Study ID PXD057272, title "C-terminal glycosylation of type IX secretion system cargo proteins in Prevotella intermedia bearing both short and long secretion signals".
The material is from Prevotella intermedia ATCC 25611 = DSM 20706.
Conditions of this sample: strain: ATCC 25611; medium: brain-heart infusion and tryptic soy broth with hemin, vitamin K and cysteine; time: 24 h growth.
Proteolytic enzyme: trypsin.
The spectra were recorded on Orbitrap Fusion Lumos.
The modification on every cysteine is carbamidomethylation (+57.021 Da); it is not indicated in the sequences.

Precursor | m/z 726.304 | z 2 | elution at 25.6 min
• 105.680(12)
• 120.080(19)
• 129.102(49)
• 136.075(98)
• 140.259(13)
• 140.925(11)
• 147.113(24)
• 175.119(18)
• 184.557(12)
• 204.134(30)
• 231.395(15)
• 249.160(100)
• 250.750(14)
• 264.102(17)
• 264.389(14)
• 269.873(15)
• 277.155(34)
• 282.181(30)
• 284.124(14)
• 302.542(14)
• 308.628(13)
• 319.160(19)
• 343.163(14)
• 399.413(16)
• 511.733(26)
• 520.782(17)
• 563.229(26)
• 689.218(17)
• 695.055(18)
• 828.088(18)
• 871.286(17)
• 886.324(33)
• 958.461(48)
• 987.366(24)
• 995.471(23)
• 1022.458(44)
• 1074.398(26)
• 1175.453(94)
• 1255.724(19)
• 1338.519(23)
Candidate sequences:
#1 IYTSTCYDEN(deam)GK (prob. 0.99)
Modifications: deamidation on N10 | Chemical formula: C61H90N14O25S | Calculated mass: 1450.5922 Da | Backbone bonds with an ion: 9 of 11 | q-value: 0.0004 | Observed mass: 1450.593 Da | Order not shown by the fragments: C6-Y7, D8-E9
Peaks accounted for:
• 105.680(12) = ?
• 120.080(19) = ?
• 129.102(49) = y1-H2O
• 136.075(98) = immonium Y
• 140.259(13) = ?
• 140.925(11) = ?
• 147.113(24) = y1
• 175.119(18) = ?
• 184.557(12) = ?
• 204.134(30) = y2
• 231.395(15) = ?
• 249.160(100) = a2
• 250.750(14) = ?
• 264.102(17) = ?
• 264.389(14) = ?
• 269.873(15) = ?
• 277.155(34) = b2
• 282.181(30) = ?
• 284.124(14) = ?
• 302.542(14) = ?
• 308.628(13) = ?
• 319.160(19) = y3
• 343.163(14) = ?
• 399.413(16) = ?
• 511.733(26) = ?
• 520.782(17) = ?
• 563.229(26) = y5
• 689.218(17) = ?
• 695.055(18) = ?
• 828.088(18) = ?
• 871.286(17) = ?
• 886.324(33) = y7
• 958.461(48) = ?
• 987.366(24) = y8
• 995.471(23) = ?
• 1022.458(44) = ?
• 1074.398(26) = y9
• 1175.453(94) = y10
• 1255.724(19) = ?
• 1338.519(23) = y11